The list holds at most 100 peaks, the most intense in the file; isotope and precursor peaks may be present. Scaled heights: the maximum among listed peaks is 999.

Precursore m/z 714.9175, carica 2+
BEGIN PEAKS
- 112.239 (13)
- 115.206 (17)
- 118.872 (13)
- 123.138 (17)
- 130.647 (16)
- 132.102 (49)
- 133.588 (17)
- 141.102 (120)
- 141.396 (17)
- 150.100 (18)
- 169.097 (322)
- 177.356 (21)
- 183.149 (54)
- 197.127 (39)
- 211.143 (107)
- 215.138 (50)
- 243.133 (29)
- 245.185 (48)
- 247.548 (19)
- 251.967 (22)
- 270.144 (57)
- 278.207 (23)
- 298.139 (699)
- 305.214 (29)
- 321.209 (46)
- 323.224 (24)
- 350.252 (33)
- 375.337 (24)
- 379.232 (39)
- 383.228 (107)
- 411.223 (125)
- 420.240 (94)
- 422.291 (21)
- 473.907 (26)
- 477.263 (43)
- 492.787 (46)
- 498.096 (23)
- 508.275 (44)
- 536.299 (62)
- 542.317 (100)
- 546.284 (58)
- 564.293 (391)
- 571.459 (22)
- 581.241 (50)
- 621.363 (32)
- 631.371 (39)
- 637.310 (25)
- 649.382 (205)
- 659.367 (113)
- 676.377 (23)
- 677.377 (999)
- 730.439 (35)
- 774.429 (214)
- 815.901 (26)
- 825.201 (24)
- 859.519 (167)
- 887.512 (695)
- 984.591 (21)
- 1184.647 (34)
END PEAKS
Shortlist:
1) [TMTpro]-DGSIPLPAEIL	99%
Mods: a TMTpro tag on the N-terminus
Theoretical neutral mass: 1427.8196 Da
Precursor mass error: +0.6 ppm
Intensity explained: 83%
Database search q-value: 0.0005
From protein: Electrogenic aspartate/glutamate antiporter SLC25A12, mitochondrial (Slc25a12, Q8BH59)
Protein positions: 421-431
Observed mass: 1427.820 Da
Peptide ends: one end was not made by the enzyme
Annotation: 141.102 [int. PA-CO], 169.097 [int. PA], 183.149 [int. IP-CO], 211.143 [int. IP], 215.138 [int. EI-CO], 243.133 [int. EI], 245.185 [y2], 298.139 [int. PAE], 305.214 [intact tag], 379.232 [int. PLPA], 411.223 [int. LPAE], 420.240 [b1], 477.263 [b2], 508.275 [int. PLPAE], 536.299 [a3], 542.317 [y5], 546.284 [b3-H2O], 564.293 [b3], 621.363 [int. PLPAEI], 649.382 [a4], 659.367 [b4-H2O], 677.377 [b4], 774.429 [b5], 859.519 [a6], 887.512 [b6], 1184.647 [b9]

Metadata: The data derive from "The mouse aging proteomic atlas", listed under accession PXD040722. The sample analysed here came from Mus musculus. Experimental condition: strain: C57BL/6J; genotype: wild type; mixed in run: ages 6, 15, 24 and 30 months. The enzyme used for digestion was trypsin. Mass spectrometer used: Orbitrap Fusion Lumos.